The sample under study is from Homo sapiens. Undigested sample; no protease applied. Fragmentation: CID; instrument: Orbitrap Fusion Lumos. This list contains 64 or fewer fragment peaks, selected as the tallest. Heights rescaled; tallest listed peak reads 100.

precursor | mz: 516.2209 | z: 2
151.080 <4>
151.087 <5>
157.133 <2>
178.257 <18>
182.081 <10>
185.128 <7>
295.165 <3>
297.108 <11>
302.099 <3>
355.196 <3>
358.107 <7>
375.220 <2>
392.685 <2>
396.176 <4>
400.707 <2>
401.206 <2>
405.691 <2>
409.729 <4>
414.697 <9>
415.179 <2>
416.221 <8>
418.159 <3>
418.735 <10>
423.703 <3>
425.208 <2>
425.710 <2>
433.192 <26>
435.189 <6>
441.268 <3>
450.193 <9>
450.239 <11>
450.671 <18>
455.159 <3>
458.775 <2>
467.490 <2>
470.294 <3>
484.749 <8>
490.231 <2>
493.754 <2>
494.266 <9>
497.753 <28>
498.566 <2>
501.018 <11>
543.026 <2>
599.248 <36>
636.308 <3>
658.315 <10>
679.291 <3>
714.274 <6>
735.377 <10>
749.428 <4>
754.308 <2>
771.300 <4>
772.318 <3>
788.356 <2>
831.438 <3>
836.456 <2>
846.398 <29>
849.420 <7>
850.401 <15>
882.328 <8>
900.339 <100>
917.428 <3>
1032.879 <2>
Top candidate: M[Oxidation]PEPQDGEL (firm)
PTMs: oxidation on M1; Error: -0.5 ppm; Explained intensity: 35%; Cleavages seen: 4 of 8; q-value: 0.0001; From protein: Synaptic vesicle membrane protein VAT-1 homolog-like (VAT1L, Q9HCJ6); Taxon: Homo sapiens; Neutral mass: 1030.427 Da; Residues whose order the peaks leave open: M1-Q5
Ion assignments: {"900.339": "b8", "599.248": "b5", "433.192": "y4", "882.328": "b8-H2O", "714.274": "b6", "771.300": "b7", "302.099": "internal-DGE", "415.179": "y4-H2O"}